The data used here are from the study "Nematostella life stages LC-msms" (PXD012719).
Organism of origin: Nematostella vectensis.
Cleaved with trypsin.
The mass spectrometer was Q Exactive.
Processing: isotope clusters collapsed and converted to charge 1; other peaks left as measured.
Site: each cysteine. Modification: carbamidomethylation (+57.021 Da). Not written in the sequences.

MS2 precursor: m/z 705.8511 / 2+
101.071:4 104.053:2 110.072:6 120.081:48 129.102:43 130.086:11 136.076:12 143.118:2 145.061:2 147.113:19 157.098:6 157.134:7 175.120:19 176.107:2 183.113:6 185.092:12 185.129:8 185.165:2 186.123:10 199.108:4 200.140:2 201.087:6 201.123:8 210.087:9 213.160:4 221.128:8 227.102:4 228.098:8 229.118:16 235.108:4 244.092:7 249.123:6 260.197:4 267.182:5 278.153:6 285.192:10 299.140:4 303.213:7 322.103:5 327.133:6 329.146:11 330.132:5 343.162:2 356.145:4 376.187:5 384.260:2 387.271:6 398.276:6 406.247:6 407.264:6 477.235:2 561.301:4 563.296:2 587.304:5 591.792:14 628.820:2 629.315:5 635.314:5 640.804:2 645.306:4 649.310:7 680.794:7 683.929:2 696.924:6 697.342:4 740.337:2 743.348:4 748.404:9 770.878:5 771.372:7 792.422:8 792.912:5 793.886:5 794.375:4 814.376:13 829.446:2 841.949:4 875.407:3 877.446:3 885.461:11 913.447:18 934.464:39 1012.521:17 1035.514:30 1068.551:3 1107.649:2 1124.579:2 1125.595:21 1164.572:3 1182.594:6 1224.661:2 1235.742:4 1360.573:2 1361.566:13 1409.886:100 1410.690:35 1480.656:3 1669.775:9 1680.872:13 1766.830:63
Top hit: LDFTGELNDKMK (99%)
Precursor error: +1.1 ppm; Share of listed intensity explained: 34%; Bond coverage: 10 of 11; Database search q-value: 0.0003; Species: Nematostella vectensis; Neutral mass: 1409.688 Da; Order taken from the database: N8-D9
Interpreted peaks: 147.113 (y1); 278.153 (y2); 406.247 (y3); 635.314 (y5); 748.404 (y6); 877.446 (y7); 934.464 (y8); 1035.514 (y9); 1182.594 (y10); 591.792 (y10^2+); 649.310 (y11^2+); 229.118 (b2); 376.187 (b3); 477.235 (b4); 129.102 (y1-H2O); 130.086 (y1-NH3); 1164.572 (y10-H2O); 201.123 (a2); 697.342 (precursor-NH3^2+); 1410.690 (precursor); 343.162 (internal LND); 104.053 (Imm-M); 120.081 (Imm-F)